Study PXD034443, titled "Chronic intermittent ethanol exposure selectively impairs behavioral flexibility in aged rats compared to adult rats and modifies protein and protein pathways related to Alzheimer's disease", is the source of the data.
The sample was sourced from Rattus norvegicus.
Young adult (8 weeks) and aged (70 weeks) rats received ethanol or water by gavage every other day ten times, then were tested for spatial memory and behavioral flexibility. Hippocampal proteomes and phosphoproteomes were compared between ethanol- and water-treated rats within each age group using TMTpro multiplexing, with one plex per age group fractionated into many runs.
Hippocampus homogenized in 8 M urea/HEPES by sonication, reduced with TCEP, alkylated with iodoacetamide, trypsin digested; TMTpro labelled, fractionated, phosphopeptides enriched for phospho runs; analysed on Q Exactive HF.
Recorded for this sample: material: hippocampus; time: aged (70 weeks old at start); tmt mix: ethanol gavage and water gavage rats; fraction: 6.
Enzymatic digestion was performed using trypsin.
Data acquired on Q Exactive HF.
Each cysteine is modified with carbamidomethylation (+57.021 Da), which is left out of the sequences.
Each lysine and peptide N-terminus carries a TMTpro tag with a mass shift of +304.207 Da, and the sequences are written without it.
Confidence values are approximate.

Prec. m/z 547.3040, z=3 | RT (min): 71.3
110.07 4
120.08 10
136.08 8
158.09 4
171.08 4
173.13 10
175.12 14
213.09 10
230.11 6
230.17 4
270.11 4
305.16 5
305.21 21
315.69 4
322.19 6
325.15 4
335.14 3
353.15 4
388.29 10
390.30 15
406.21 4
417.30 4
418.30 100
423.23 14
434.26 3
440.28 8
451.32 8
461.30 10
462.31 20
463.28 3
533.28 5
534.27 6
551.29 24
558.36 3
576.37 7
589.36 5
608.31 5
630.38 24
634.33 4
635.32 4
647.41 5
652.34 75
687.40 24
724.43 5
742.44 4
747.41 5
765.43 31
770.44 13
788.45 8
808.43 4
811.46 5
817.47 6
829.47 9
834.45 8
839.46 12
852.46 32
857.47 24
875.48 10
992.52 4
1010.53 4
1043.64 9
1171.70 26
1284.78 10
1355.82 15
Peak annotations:
mz,ion
120.08,immonium F
158.09,y1-NH3
175.12,y1
213.09,int(PD)
230.11,int(TQ)
270.11,int(PDG)
305.16,y2-NH3
305.21,cleaved tag
322.19,y2
390.30,a1
406.21,y3-NH3
418.30,b1
423.23,y3
533.28,y4-H2O
534.27,y4-NH3
551.29,y4
630.38,b3
634.33,y5-H2O
635.32,y5-NH3
652.34,y5
687.40,b4
747.41,y6-H2O
765.43,y6
770.44,b5-H2O
788.45,b5
834.45,y7-H2O
852.46,y7
857.47,b6-H2O
875.48,b6
992.52,y9-H2O
1010.53,y9
Plausible peptides:
- LPDGTSLTQTFR (99%)
Elemental formula: C66[13C]7H119N17[15N]2O23; Precursor mass error: -0.0 ppm; Protein: UBX domain-containing protein 1 (Ubxn1, Q499N6); Residues the ladder does not order: P2-D3